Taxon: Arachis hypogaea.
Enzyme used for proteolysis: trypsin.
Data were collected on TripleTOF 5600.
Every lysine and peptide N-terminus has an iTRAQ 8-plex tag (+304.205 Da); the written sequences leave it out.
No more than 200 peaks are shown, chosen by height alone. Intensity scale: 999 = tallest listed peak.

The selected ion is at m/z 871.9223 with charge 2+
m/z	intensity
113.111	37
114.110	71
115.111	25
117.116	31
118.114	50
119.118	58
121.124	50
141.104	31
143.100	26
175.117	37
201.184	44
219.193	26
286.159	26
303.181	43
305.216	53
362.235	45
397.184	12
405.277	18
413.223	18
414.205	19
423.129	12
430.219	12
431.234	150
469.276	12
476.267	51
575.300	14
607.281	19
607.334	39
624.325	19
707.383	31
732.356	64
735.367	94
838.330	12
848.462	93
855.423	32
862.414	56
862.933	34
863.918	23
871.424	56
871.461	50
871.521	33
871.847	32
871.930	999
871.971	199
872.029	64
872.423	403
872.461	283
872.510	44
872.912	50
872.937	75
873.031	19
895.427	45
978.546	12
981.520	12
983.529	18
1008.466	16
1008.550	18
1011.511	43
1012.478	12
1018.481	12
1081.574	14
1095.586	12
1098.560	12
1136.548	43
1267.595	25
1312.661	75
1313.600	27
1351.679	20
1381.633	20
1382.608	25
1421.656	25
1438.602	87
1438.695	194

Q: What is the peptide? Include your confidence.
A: GNMQLYSVDQQR, 99%

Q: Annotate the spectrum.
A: 113.111: reporter ion, 114.110: reporter ion, 115.111: reporter ion, 117.116: reporter ion, 118.114: reporter ion, 119.118: reporter ion, 175.117: y1+, 303.181: y2+, 362.235: b1+, 413.223: y3-H2O+, 414.205: y3-NH3+, 431.234: y3+, 476.267: b2+, 732.356: y6+, 735.367: b4+, 848.462: b5+, 862.933: prec-H2O++, 895.427: y7+, 1011.511: b6+, 1098.560: b7+, 1136.548: y9+, 1267.595: y10+, 1312.661: b9+, 1381.633: y11+

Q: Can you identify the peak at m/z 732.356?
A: m/z: 732.356 | Ion: y6+ | Description: the last 6 residues (SVDQQR), charge 1+

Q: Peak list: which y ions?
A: y1, y2, y3, y6, y7, y9, y10 and y11.

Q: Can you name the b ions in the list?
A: b1, b2, b4, b5, b6, b7 and b9.

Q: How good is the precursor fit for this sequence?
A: By calculation the m/z is 871.9435, which means an error of -24.3 ppm.